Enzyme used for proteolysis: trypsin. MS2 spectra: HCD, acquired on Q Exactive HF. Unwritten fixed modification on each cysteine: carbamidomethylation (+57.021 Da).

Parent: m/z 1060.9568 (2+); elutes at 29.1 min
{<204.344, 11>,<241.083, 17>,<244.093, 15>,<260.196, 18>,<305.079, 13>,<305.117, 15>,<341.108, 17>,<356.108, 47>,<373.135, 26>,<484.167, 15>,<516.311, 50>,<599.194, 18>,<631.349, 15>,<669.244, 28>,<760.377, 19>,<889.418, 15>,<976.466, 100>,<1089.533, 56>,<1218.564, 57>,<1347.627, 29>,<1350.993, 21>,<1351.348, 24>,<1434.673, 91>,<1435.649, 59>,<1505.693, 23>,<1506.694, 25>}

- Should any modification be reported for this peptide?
  No, nothing to report.

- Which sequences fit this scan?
  EEDQNASEELSEEDQQLK
Match probability: 0.99
Could also be: none

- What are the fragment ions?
  * 260.20 = y2
* 516.31 = y4
* 631.35 = y5
* 760.38 = y6
* 889.42 = y7
* 976.47 = y8
* 1089.53 = y9
* 1218.56 = y10
* 1347.63 = y11
* 1434.67 = y12
* 1505.69 = y13
* 241.08 = b2-H2O
* 356.11 = b3-H2O
* 484.17 = b4-H2O
* 599.19 = b5-NH3
* 669.24 = b6-H2O
* 244.09 = internal DQ
* 373.14 = internal EDQ
* 1506.69 = y13 13C